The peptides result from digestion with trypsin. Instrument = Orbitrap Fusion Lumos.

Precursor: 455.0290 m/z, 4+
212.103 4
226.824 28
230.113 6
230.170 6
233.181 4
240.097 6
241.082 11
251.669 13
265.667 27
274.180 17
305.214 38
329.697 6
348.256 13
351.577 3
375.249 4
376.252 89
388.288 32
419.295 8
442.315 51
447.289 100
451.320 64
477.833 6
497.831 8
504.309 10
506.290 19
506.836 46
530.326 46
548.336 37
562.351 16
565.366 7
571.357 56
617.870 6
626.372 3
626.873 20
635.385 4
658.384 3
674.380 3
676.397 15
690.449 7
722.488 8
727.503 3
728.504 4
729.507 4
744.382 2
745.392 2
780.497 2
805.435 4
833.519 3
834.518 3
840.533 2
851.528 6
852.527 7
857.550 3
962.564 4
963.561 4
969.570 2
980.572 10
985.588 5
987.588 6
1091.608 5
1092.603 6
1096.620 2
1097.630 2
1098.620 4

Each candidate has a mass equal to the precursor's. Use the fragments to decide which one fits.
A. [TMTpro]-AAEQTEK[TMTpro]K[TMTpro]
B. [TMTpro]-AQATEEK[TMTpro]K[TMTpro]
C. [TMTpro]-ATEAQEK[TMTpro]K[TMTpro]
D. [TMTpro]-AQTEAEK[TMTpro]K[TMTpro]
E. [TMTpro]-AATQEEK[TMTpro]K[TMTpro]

Result: E, [TMTpro]-AATQEEK[TMTpro]K[TMTpro]. Matched b and y ions by option: 6 for A, 8 for B, 5 for C, 6 for D and 10 for E.

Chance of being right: 0.99
Identified fragments:
451.320  y1 +K[TMTpro]
442.315  y2^2 +K[TMTpro]
506.836  y3^2 +E
571.357  y4^2 +E
635.385  y5^2 +Q
376.252  b1 +[TMTpro]-A
447.289  b2 +A
548.336  b3 +T
676.397  b4 +Q
805.435  b5 +E
497.831  y3-H2O^2
562.351  y4-H2O^2
626.873  y5-NH3^2
530.326  b3-H2O
658.384  b4-H2O
348.256  a1
419.295  a2
212.103  TQ-H2O internal
230.113  TQ internal
305.214  intact tag